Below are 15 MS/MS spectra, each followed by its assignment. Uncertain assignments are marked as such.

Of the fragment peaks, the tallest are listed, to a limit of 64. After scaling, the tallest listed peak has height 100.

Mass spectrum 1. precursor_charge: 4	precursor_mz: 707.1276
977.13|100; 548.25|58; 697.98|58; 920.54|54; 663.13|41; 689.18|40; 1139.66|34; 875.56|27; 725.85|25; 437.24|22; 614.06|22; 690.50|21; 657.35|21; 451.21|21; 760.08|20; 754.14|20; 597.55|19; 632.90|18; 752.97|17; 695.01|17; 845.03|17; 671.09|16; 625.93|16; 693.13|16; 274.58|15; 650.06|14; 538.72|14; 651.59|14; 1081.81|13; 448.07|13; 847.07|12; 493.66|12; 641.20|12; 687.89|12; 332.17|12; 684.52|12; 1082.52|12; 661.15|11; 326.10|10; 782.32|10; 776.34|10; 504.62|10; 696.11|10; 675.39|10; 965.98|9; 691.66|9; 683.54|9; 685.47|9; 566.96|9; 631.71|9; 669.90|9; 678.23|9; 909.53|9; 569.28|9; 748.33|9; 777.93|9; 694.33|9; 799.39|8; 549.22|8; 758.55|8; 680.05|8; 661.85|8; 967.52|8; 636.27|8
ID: [+304.2071]-EYFGQFGEIEAIELPIDPK[+304.2071] with a sodium ion in place of a proton (+21.982 Da) (unlocalised), good, 90%
Source protein: Heterogeneous nuclear ribonucleoprotein A/B (Hnrnpab, Q99020)
Identified fragments:
  451.21 y1
  548.25 y2
  549.22 y2 M+1
  569.28 a2 or y7^2+
  625.93 y8^2+
  663.13 y3
  725.85 y10^2+
  752.97 b10^2+
  776.34 y4
  782.32 y11^2+
  845.03 b12^2+
  847.07 y12^2+
  875.56 y13^2+
  920.54 b13^2+
  977.13 b14^2+
  1139.66 b17^2+

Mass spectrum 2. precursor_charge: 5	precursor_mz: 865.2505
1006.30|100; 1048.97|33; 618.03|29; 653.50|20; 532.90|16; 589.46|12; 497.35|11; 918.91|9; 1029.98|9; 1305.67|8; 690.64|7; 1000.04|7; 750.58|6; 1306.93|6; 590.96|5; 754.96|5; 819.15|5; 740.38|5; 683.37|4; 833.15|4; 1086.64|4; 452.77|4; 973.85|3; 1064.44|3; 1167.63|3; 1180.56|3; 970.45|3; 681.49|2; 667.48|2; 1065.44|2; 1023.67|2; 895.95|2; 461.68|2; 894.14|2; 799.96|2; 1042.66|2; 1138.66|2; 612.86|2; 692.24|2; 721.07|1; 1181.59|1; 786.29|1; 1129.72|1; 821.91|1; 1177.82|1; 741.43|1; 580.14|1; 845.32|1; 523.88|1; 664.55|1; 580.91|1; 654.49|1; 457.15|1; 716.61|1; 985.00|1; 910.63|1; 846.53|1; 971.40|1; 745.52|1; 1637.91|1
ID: [+304.2071]-EEETEAAIGAPPAAPEGPETK[+304.2071]PVLM[+15.9949]PLTEGPGAEGPR with an M+2 precursor, good, 90%
Bonds covered: 11 of 36
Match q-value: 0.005
Source protein: Transcription intermediary factor 1-beta (Trim28, Q62318)
Identified fragments:
  497.35 b6^2+
  532.90 b7^2+
  589.46 b8^2+
  590.96 y12^2+
  618.03 b9^2+
  653.50 b10^2+
  683.37 y7
  740.38 y8
  741.43 y8 M+1
  819.15 y16^2+
  970.45 y10
  971.40 y10 M+1
  973.85 y26^3+
  1006.30 y27^3+
  1029.98 y28^3+
  1048.97 y29^3+
  1064.44 b7
  1065.44 b7 M+1
  1180.56 y12
  1181.59 y12 M+1
  1305.67 b10

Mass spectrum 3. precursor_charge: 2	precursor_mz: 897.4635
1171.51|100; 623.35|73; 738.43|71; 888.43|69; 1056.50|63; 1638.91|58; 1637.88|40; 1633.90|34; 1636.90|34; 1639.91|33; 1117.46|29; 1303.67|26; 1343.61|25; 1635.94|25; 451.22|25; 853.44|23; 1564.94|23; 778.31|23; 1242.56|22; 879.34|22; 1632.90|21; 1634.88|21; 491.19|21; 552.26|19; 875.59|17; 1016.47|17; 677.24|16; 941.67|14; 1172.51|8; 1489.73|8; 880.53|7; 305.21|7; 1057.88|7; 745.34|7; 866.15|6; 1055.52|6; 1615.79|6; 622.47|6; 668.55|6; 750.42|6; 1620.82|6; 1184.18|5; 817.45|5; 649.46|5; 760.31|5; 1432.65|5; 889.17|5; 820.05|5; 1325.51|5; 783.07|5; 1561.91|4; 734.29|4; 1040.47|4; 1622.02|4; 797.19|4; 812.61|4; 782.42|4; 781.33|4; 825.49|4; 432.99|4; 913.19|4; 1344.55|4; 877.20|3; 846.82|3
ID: [+304.2071]-GEWTYDDATK[+304.2071], firm, 99%
Mass error: -0.2 ppm
Bonds covered: 9 of 9
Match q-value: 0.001
Source protein: Immunoglobulin G-binding protein G (spg, P06654)
Identified fragments:
  451.22 y1
  491.19 b2
  552.26 y2
  623.35 y3
  649.46 a3
  677.24 b3
  738.43 y4
  750.42 a4
  760.31 b4-H2O
  778.31 b4
  853.44 y5
  888.43 parent-H2O^2+
  1016.47 y6
  1056.50 b6
  1117.46 y7
  1171.51 b7
  1172.51 b7 M+1
  1242.56 b8
  1303.67 y8
  1325.51 b9-H2O
  1343.61 b9
  1344.55 b9 M+1
  1432.65 y9

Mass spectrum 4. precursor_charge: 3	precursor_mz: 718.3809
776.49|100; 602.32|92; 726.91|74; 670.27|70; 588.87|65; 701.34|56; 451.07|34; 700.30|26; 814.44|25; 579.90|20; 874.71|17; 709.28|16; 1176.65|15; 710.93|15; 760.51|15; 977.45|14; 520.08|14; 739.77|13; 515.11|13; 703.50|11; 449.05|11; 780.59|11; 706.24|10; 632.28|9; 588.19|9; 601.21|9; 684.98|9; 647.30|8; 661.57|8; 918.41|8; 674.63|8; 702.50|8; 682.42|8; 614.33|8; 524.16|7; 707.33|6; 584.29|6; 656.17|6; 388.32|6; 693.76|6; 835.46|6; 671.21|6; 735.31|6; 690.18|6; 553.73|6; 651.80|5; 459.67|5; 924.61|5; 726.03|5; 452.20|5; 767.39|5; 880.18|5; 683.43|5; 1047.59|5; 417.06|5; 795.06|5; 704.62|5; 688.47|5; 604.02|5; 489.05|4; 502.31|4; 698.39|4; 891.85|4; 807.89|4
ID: [+304.2071]-DVLQGTEEYLVC[+47.9847]K[+304.2071], tentative, 40%
Identified fragments:
  451.07 y1 or b6-H2O^2+
  553.73 y6^2+
  579.90 b8-H2O^2+
  584.29 y2-H2O
  588.87 b8^2+
  602.32 y2
  614.33 b3-H2O
  632.28 b3
  661.57 b9-H2O^2+
  670.27 b9^2+
  701.34 y3
  702.50 y3 M+1
  726.91 b10^2+
  760.51 b4
  776.49 b11^2+
  814.44 y4
  918.41 b6
  977.45 y5
  1047.59 b7
  1176.65 b8

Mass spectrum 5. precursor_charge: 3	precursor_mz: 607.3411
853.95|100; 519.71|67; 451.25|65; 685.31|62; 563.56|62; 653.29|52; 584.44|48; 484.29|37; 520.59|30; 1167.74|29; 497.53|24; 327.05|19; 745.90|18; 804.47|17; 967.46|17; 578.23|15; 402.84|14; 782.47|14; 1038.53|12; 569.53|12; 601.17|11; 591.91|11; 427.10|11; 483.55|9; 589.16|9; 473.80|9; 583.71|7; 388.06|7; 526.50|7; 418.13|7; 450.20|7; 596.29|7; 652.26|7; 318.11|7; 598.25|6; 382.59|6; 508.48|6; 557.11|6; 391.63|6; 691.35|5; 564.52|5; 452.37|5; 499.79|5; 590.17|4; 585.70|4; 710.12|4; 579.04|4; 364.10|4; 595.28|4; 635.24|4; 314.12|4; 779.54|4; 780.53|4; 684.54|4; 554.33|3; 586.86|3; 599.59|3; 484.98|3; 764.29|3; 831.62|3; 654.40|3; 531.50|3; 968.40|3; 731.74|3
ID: [+304.2071]-SGLELYAEW[+15.9949]K[+304.2071], good, 90%
Mass error: +0.1 ppm
Bonds covered: 6 of 9
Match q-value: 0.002
Source protein: DNA-directed RNA polymerase II subunit RPB1 (Polr2a, P08775)
Identified fragments:
  327.05 y2^2+
  402.84 b5^2+
  427.10 y4^2+
  451.25 y1
  452.37 y1 M+1
  484.29 b6^2+
  519.71 b7^2+
  584.44 b8^2+
  653.29 y2
  654.40 y2 M+1
  685.31 b9^2+
  691.35 b4
  782.47 y3
  804.47 b5
  967.46 b6
  968.40 b6 M+1
  1038.53 b7
  1167.74 b8

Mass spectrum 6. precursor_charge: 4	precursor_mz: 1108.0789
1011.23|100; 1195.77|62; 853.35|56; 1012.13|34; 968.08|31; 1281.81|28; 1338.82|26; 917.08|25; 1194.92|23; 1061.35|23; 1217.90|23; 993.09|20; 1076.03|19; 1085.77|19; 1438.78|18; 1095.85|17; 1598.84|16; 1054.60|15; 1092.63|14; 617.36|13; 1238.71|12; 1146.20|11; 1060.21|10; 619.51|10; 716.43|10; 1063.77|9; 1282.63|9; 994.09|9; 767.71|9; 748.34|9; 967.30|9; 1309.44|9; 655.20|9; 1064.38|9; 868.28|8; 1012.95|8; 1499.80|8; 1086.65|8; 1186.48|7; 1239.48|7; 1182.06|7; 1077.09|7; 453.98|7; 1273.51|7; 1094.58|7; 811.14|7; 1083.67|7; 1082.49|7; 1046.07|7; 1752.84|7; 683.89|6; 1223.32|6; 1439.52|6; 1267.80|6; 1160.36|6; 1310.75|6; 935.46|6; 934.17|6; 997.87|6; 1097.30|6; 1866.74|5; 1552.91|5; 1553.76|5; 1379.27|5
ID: [+304.2071]-DSEGLEM[+15.9949]GVAGSVSLLQNVTVSTQPISSLDWSPDK[+304.2071]R with an M+2 precursor, good, 85%; else [+304.2071]-DSEGLEM[+15.9949]GVAGSVSLLQN[+0.9840]VTVSTQPISSLDWSPDK[+304.2071]R with an M+1 precursor, speculative, 5%
Bonds covered: 12 of 35
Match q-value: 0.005
Source protein: Dynein axonemal assembly factor 10 (Dnaaf10, Q8BGF3)
Identified fragments for the leading candidate:
  453.98 y5^2+
  853.35 y12^2+
  917.08 y13^2+
  935.46 b6
  1011.23 y15^2+
  1054.60 b18^2+ or a7
  1064.38 b7-H2O or y27^3+
  1082.49 b7
  1092.63 y6
  1217.90 y19^2+
  1238.71 b9 or b22-H2O^2+
  1281.81 y20^2+
  1309.44 b10
  1552.91 b13
  1553.76 b13 M+1
  1752.84 b15

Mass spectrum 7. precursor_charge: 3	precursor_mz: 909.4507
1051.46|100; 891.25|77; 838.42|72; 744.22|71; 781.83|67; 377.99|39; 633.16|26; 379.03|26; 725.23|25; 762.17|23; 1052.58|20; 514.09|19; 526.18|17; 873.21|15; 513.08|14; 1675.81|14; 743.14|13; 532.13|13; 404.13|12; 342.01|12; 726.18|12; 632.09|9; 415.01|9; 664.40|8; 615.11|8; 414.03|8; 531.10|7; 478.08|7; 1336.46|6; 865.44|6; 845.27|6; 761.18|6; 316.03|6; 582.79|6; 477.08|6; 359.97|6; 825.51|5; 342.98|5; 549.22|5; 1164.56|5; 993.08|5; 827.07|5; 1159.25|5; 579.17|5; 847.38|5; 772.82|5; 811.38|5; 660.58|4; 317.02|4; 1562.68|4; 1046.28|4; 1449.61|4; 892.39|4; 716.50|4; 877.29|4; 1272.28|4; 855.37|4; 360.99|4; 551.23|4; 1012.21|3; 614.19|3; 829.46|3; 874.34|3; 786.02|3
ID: [+304.2071]-VFIM[+15.9949]DNC[+47.9847]EELIPEYLNFIR, speculative, 35%
Identified fragments:
  404.13 b1
  526.18 y8^2+
  532.13 y4-NH3
  549.22 y4
  551.23 b2
  582.79 y9^2+
  664.40 b3
  725.23 b9^2+
  772.82 b10-H2O^2+
  781.83 b10^2+
  811.38 b4
  825.51 y6
  829.46 b11-H2O^2+
  838.42 b11^2+
  1051.46 y8
  1052.58 y8 M+1
  1164.56 y9
  1449.61 b9
  1562.68 b10
  1675.81 b11

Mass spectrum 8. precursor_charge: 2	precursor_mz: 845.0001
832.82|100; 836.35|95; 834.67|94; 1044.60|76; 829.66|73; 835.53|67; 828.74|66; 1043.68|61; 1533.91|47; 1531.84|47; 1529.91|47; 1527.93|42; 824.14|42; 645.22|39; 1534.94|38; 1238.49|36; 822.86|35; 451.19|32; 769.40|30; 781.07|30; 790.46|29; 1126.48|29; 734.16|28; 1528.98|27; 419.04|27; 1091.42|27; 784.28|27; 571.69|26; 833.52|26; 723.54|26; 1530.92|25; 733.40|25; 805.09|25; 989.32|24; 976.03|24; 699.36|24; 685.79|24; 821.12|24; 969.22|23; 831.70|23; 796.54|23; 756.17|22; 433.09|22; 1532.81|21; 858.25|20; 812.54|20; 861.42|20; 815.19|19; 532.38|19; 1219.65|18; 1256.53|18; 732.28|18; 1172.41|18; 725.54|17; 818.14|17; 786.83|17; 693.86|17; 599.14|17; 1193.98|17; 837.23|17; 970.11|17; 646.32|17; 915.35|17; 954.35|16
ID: [+304.2071]-NLISQETFK[+304.2071] with an M+1 precursor, good, 85%
Bonds covered: 6 of 8
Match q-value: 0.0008
Identified fragments:
  419.04 b1
  433.09 y1-H2O
  451.19 y1
  532.38 b2
  645.22 b3
  646.32 b3 M+1
  699.36 y3
  732.28 b4
  836.35 parent-NH3^2+
  989.32 b6
  1043.68 y6
  1219.65 b8-H2O

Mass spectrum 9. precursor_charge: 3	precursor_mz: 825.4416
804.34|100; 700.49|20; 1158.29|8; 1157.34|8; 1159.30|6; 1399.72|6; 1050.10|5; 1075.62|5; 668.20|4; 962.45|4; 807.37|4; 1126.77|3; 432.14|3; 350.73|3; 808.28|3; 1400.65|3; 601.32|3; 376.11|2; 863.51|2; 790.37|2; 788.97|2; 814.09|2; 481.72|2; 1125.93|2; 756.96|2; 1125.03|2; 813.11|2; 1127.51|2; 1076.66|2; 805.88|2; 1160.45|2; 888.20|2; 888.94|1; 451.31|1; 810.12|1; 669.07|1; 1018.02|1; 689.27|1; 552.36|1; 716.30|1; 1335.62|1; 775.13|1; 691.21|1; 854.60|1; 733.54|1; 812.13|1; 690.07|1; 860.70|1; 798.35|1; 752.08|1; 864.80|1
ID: [+304.2071]-APQVYVLPPPEEEM[+15.9949]TK[+304.2071] with a sodium ion in place of a proton (+21.982 Da) (unlocalised), good, 90%
Identified fragments:
  376.11 b1
  601.32 b3
  700.49 b4 or y9^2+
  804.34 b12-H2O^2+
  863.51 b5
  1050.10 y15^2+
  1075.62 b7
  1076.66 b7 M+1
  1399.72 y9
  1400.65 y9 M+1

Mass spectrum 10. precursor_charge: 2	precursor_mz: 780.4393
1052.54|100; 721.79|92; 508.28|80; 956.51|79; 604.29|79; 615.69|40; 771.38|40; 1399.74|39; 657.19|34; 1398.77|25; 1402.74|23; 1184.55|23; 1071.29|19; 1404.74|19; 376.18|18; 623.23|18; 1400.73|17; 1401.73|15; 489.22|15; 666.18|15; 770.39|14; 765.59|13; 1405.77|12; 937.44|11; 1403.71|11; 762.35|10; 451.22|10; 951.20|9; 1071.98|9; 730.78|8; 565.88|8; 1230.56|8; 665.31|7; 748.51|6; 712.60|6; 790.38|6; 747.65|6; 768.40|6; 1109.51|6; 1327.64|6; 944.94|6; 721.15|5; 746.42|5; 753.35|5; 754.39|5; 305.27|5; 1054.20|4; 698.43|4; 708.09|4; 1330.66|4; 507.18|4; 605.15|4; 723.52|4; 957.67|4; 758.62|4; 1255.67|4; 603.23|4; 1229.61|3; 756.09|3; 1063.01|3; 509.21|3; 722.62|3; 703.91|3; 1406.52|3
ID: [+304.2071]-AIDWFDGK[+304.2071], firm, 99%
Mass error: -0.0 ppm
Bonds covered: 7 of 7
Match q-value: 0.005
Identified fragments:
  376.18 b1
  451.22 y1
  489.22 b2
  508.28 y2
  509.21 y2 M+1
  604.29 b3
  605.15 b3 M+1
  623.23 y3
  753.35 y4-NH3
  762.35 a4
  770.39 y4
  771.38 parent-H2O^2+
  790.38 b4
  937.44 b5
  956.51 y5
  957.67 y5 M+1
  1052.54 b6
  1071.29 y6
  1109.51 b7
  1184.55 y7

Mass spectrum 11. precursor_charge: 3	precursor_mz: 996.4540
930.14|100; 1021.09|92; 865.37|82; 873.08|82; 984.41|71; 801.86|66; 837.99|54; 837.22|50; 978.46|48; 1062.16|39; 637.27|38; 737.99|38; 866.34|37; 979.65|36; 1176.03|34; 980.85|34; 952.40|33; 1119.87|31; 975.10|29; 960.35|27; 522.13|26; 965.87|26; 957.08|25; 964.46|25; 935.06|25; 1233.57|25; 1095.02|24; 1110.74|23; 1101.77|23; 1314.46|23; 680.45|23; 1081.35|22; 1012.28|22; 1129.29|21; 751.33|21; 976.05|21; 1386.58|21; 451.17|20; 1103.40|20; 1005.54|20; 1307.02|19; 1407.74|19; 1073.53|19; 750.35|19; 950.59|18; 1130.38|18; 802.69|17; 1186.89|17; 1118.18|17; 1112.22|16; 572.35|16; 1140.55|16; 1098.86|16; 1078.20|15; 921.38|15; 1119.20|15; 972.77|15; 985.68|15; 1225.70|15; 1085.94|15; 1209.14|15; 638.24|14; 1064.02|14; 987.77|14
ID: [+304.2071]-LHGADTEDSEDQAANC[+47.9847]LDLDFVTR, tentative, 40%
Identified fragments:
  522.13 y4
  572.35 b8^2+
  637.27 y5
  638.24 y5 M+1
  680.45 b10^2+
  737.99 b11^2+
  750.35 y6
  801.86 b12^2+
  837.22 b13^2+
  865.37 y7
  866.34 y7 M+1
  873.08 b14^2+
  930.14 b15^2+
  978.46 y8
  979.65 y8 M+1
  1005.54 b16^2+
  1062.16 b17^2+
  1119.87 b18^2+
  1129.29 y9
  1130.38 y9 M+1
  1176.03 b19^2+
  1233.57 b20^2+
  1307.02 b21^2+
  1314.46 y11

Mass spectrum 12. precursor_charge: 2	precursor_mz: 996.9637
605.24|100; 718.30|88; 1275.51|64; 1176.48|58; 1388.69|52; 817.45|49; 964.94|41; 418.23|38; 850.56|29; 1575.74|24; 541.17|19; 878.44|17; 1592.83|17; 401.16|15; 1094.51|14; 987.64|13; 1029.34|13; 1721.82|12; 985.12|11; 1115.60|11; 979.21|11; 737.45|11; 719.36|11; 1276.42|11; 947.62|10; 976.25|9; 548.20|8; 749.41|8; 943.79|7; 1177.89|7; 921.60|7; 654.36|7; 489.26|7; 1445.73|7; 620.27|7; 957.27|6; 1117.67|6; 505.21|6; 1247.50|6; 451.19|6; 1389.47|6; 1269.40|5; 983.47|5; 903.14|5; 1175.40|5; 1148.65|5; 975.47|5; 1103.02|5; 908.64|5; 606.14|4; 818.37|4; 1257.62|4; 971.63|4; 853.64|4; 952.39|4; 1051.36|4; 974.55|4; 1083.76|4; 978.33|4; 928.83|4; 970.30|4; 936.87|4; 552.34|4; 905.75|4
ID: [+304.2071]-ISDEEC[+47.9847]FVLGM[+15.9949]EPR, tentative, 40%
Identified fragments:
  401.16 y3
  418.23 b1
  505.21 b2
  548.20 y4
  605.24 y5
  606.14 y5 M+1
  620.27 b3
  718.30 y6
  719.36 y6 M+1
  749.41 b4
  817.45 y7
  818.37 y7 M+1
  850.56 a5
  878.44 b5
  964.94 y8
  1029.34 b6
  1115.60 y9
  1176.48 b7
  1247.50 a8
  1257.62 b8-H2O
  1275.51 b8
  1276.42 b8 M+1
  1388.69 b9
  1445.73 b10
  1575.74 y13
  1592.83 b11
  1721.82 b12

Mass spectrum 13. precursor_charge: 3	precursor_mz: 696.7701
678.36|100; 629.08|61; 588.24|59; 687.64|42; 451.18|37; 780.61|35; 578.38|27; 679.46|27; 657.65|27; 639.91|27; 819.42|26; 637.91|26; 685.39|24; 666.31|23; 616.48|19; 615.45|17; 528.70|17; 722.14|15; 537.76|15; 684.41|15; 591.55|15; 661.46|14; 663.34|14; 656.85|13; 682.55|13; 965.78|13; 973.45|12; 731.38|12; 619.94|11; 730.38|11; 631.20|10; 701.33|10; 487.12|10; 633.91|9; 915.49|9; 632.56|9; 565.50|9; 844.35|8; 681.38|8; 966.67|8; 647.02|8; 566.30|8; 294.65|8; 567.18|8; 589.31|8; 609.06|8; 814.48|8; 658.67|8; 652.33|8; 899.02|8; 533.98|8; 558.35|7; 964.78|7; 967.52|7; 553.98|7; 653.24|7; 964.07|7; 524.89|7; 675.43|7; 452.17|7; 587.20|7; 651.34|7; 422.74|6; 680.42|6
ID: [+304.2071]-IAELLETVTLIHK[+304.2071], firm, 99%
Mass error: +1.6 ppm
Bonds covered: 9 of 12
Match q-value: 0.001
Source protein: Ubiquitin carboxyl-terminal hydrolase 10 (Usp10, P52479)
Identified fragments:
  294.65 y2^2+
  451.18 y1
  452.17 y1 M+1
  537.76 b7^2+
  558.35 y7^2+
  578.38 b8-H2O^2+
  588.24 y2
  589.31 y2 M+1
  629.08 b9-H2O^2+
  637.91 b9^2+
  684.41 y3-NH3
  701.33 y3
  731.38 b4
  814.48 y4
  819.42 b12^2+
  844.35 b5
  915.49 y5
  973.45 b6

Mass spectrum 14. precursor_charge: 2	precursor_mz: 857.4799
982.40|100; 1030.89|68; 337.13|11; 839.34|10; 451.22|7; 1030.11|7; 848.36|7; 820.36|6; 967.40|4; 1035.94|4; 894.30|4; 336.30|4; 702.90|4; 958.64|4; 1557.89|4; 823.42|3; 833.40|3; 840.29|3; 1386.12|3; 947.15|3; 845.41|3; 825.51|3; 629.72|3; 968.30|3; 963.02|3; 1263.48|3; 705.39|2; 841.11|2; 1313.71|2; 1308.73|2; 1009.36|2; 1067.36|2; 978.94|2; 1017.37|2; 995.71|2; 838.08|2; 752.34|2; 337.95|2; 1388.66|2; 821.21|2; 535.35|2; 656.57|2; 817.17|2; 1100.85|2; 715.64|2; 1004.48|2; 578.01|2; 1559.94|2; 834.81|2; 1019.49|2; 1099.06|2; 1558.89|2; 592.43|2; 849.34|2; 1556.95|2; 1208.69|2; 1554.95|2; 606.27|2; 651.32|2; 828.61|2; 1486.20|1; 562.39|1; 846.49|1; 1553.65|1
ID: [+304.2071]-TEAVDAATAEK[+304.2071], good, 90%
Mass error: +0.6 ppm
Bonds covered: 6 of 10
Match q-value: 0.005
Source protein: Immunoglobulin G-binding protein G (spg, P06654)
Identified fragments:
  451.22 y1
  705.39 b4
  752.34 y4
  820.36 b5
  821.21 b5 M+1
  823.42 y5
  848.36 parent-H2O^2+
  894.30 y6
  1009.36 y7
  1263.48 b10
  1308.73 y10

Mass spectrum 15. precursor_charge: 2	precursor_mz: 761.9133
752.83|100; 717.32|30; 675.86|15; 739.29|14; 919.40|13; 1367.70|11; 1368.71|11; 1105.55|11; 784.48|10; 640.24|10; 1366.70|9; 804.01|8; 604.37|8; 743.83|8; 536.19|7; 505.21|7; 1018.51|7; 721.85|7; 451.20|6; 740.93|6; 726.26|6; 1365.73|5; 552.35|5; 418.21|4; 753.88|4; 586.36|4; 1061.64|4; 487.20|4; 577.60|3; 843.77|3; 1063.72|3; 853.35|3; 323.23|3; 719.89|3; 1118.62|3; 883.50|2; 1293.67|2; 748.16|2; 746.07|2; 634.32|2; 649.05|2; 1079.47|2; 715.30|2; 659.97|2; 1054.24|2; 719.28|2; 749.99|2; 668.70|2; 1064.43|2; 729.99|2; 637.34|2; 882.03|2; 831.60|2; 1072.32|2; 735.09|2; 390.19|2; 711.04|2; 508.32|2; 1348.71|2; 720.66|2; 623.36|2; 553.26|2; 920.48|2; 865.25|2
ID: [+304.2071]-LSVPTSEW[+15.9949]QR, tentative, 55%
Identified fragments:
  418.21 b1
  451.20 y7-H2O^2+
  586.36 b3-H2O
  604.37 b3
  634.32 y4
  752.83 parent-H2O^2+
  784.48 b5-H2O
  919.40 y7
  920.48 y7 M+1
  1105.55 y9
  1348.71 b9

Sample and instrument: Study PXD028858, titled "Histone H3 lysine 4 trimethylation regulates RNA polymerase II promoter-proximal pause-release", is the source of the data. Sample organism: Mus musculus. Sample details: strain: E14 embryonic stem cells, DPY30-mAID; material: cells; extract: immunoprecipitate; mixed conditions: vehicle (DMSO) 0 h and auxin 8 h; anti-RNA polymerase II and IgG control pull-downs. Digestion protease: trypsin. MS2 spectra: CID, acquired on Orbitrap Fusion Lumos. Fragment m/z values are accurate only to about 0.5.